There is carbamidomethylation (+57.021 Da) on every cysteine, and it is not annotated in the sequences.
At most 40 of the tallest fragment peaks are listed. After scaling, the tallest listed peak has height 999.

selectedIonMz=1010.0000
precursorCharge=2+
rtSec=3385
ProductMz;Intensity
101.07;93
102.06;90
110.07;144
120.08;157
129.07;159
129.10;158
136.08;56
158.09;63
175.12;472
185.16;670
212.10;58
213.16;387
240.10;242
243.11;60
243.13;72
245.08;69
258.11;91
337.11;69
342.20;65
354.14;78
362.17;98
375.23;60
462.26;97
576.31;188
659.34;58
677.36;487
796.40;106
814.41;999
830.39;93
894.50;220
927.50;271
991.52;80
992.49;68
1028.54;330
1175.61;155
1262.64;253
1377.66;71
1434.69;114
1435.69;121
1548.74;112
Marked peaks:
m/z 175.12: y1
m/z 375.23: y3
m/z 462.26: y4
m/z 576.31: y5
m/z 677.36: y6
m/z 814.41: y7
m/z 927.50: y8
m/z 1028.54: y9
m/z 1175.61: y10
m/z 1262.64: y11
m/z 1377.66: y12
m/z 1434.69: y13
m/z 1548.74: y14
m/z 213.16: b2
m/z 342.20: b3
m/z 158.09: y1-NH3
m/z 659.34: y6-H2O
m/z 796.40: y7-H2O
m/z 830.39: y15-NH3^2
m/z 185.16: a2
m/z 240.10: EQ-H2O internal
m/z 243.11: QN internal
m/z 243.13: IE internal
m/z 258.11: EQ internal
m/z 101.07: imm(Q)
m/z 102.06: imm(E)
m/z 110.07: imm(H)
m/z 120.08: imm(F)
m/z 1435.69: y13 13C
First choice: VIEQNGDSFTIHTNSSLR via the M+1 peak (0.90)
Theoretical neutral mass: 2016.9865 Da
Matched intensity: 85%
Backbone bonds with an ion: 15 of 17
Taxon: Homo sapiens
Observed mass: 2017.985 Da (M+1 peak)
Order taken from the database: V1-I2, S16-L17

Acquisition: The specimen is from Homo sapiens. Breast tumor biopsy proteomes were interpreted against reference proteome profiles of primary mammary fibroblasts (quiescent, TGFβ- or IL-1β-treated) and of a breast carcinoma cell line. This dataset holds the reference profile of untreated ZR-75-1 breast cancer cells, cytoplasmic fraction, analysed by label-free shotgun proteomics. Sample conditions: strain: ZR-75-1; material: cultured breast cancer cells; health: breast carcinoma cell line; method: label-free LC-MS/MS, Q Exactive. Enzymatic digestion was performed using trypsin. Fragmentation used: HCD.